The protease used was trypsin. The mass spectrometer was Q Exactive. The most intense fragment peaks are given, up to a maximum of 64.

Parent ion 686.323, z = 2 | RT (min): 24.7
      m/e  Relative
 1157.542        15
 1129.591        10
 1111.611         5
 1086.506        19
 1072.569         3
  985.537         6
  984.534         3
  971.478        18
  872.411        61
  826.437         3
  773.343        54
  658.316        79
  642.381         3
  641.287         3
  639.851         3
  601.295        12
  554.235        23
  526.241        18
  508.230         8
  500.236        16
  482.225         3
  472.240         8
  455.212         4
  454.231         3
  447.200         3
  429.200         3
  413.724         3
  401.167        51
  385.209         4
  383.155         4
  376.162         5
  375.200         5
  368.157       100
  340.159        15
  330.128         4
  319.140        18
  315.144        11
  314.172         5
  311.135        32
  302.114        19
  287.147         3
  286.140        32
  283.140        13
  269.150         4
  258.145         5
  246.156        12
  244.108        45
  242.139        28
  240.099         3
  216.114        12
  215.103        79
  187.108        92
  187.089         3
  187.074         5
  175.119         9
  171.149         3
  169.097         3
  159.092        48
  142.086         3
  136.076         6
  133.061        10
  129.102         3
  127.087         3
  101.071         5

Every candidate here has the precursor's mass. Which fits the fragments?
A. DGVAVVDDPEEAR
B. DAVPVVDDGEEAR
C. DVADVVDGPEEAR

C (DVADVVDGPEEAR). Ion matches (b and y): 4 for A, 6 for B and 14 for C.

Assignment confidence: very strong
Marked peaks: 175.12 y1 | 187.11 a2 | 215.10 b2 | 246.16 y2 | 258.15 a3 | 286.14 b3 | 314.17 int. DVV | 330.13 int. EEA | 375.20 y3 | 383.16 b4-18 | 385.21 int. VADV | 401.17 b4 | 429.20 int. DVVD | 472.24 a5 | 482.23 b5-18 | 500.24 b5 | 601.30 y5 | 641.29 y6-17 | 658.32 y6 | 773.34 y7 | 872.41 y8 | 971.48 y9 | 1086.51 y10 | 1157.54 y11